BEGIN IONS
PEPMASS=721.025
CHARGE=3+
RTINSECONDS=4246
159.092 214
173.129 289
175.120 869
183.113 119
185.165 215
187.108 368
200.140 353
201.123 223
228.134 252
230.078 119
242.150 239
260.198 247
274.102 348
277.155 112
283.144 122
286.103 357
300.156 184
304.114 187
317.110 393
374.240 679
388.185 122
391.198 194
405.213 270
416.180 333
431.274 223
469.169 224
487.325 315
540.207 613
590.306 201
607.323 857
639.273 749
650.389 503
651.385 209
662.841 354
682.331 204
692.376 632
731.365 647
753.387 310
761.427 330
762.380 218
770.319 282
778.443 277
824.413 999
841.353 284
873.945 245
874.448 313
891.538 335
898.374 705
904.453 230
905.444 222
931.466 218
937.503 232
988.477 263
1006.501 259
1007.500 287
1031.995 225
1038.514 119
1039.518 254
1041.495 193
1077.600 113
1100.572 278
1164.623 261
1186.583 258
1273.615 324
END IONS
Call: SEHDAVMAGVSGELQYINIK
Probability: 0.99
Calculated monoisotopic mass: 2160.0521 Da
Protein match: Eukaryotic translation initiation factor 3 subunit D (DPMN_041389, A0A9D4CZB3)
Protein's organism: Dreissena polymorpha
Fragment matches: 228.134: internal-AGV, 260.198: y2, 274.102: internal-SGE, 300.156: internal-GEL, 374.240: y3, 391.198: internal-YIN, 405.213: internal-LQY, 469.169: b4, 487.325: y4, 540.207: b5, 639.273: b6, 650.389: y5, 753.387: y14-17(2+), 761.427: y6-17, 770.319: b7, 778.443: y6, 841.353: b8, 891.538: y7, 898.374: b9, 1077.600: y9, 1164.623: y10

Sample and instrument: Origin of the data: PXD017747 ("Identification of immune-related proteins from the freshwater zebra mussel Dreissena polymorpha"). The sample comes from Dreissena polymorpha. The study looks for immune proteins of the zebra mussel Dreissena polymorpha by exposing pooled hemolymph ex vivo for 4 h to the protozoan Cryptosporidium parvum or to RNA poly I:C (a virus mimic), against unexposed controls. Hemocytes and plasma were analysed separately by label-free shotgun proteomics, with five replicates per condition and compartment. Digestion was done with trypsin. Note that the instrument was Q Exactive HF.